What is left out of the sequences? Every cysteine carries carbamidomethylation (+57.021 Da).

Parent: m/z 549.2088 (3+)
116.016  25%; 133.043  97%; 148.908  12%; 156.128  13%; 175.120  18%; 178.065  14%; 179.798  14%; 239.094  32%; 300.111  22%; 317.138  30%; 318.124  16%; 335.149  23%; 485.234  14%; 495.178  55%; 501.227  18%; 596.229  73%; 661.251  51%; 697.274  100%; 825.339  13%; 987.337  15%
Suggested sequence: CRPSCCQTTCCR (prob. 0.99)
Modified residues: only the fixed ones
Elemental formula: C58H100N24O22S5
Theoretical neutral mass: 1644.6048 Da
Mass error: -0.1 ppm
Share of listed intensity explained: 79%
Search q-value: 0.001
Termini: one end was not made by the enzyme
Interpreted peaks: a1 133.043 | y1 175.120 | b2-NH3 300.111 | b2 317.138 | y2-NH3 318.124 | y2 335.149 | y3 495.178 | b4 501.227 | y4 596.229 | b5 661.251 | y5 697.274 | y6 825.339

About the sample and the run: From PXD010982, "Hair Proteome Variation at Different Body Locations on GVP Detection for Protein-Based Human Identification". Species sampled: Homo sapiens. Experimental condition: material: hair. Protease for the digest: trypsin. For these measurements the instrument was Q Exactive and fragmentation was done by HCD.